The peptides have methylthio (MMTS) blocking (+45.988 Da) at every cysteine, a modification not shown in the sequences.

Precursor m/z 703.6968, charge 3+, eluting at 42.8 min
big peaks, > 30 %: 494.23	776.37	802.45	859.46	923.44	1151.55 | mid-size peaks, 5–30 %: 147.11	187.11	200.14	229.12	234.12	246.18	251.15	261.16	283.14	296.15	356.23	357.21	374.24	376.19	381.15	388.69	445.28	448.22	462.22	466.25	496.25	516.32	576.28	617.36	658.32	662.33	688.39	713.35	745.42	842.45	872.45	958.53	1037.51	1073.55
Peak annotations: 147.11: y1+; 246.18: y2+; 374.24: y3+; 445.28: y4+; 516.32: y5+; 617.36: y6+; 688.39: y7+; 745.42: y8+; 802.45: y9+; 859.46: y10+; 958.53: y11+; 1073.55: y12+; 251.15: b2+; 494.23: b5+; 296.15: b6++; 662.33: b7+; 776.37: b8+; 388.69: b8++; 923.44: b9+; 462.22: b9++; 1151.55: b11+; 576.28: b11++; 356.23: y3-H2O+; 357.21: y3-NH3+; 229.12: int LD; 261.16: int FL; 283.14: int PAN; 376.19: int FLD; 381.15: int HGGE; 658.32: int PANFLD
Peptide candidates: {"LHGGEPANFLDVGGGATAAQVK": "very strong"}
Elemental formula: C92H145N27O30
Precursor mass error: +1.7 ppm
Intensity explained: 87%
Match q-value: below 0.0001
Protein match: Succinate--CoA ligase [ADP-forming] subunit beta, mitochondrial (LOC103507361, A0A1S3CXT8)
Precursor neutral mass: 2108.069 Da

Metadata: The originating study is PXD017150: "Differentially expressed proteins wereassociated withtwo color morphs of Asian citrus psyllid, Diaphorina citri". This one is from Diaphorina citri. Whole psyllids cryoground, TCA/acetone precipitation, urea/TEAB resuspension, DTT reduction, MMTS alkylation, trypsin digestion, MCX SPE cleanup; LC-MS/MS on a Q Exactive. The proteins were cleaved with trypsin. Tandem mass spectra were obtained on Q Exactive.